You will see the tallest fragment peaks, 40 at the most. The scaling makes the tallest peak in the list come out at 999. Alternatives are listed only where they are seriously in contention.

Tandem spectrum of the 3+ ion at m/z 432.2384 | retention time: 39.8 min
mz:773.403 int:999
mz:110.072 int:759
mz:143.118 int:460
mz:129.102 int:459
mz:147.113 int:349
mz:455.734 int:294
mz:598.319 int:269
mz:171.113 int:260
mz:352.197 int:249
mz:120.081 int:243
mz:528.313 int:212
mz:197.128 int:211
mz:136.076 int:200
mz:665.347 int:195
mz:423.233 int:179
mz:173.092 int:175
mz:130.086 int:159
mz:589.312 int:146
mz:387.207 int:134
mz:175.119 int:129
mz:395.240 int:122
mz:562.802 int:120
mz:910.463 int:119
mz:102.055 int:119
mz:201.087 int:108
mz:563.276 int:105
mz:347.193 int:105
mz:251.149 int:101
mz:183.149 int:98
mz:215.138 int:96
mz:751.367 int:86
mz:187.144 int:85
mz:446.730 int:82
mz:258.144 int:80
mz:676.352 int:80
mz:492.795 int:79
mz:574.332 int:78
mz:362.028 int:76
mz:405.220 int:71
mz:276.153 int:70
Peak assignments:
ion	m/z
y7+	773.40
imm H	110.07
a2+	143.12
y1-H2O+	129.10
y1+	147.11
y8++	455.73
y11++	598.32
b2+	171.11
TLH internal	352.20
TL-H2O internal	197.13
ATLH internal	423.23
AT internal	173.09
y1-NH3+	130.09
y11-H2O++	589.31
y7++	387.21
y10++	562.80
y8+	910.46
imm E	102.06
EA internal	201.09
y3+	347.19
LH internal	251.15
TL internal	215.14
TL-CO internal	187.14
y8-H2O++	446.73
y2-H2O+	258.14
y6+	676.35
y2+	276.15
Best match: VATLHPLSEAEK [firm]
Monoisotopic mass: 1293.6929 Da
Mass error: +0.4 ppm
Explained intensity: 79%
Cleavages seen: 8 of 11
Neutral mass: 1293.693 Da
Peptide ends: one end was not made by the enzyme
Residues the ladder does not order: T3-L4, L7-E9

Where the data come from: Sample source (organism): Marchantia polymorpha. Sample details: run type: fraction series; material: thallus with rhizoids; pooled conditions: Tak-1, Tak-2, Mpfer-1, Mpmri-1; extract: strong cation exchange fractionation; fraction: SCX fraction 8. Digestion was done with trypsin. MS instrument: Q Exactive Plus | fragmentation: HCD.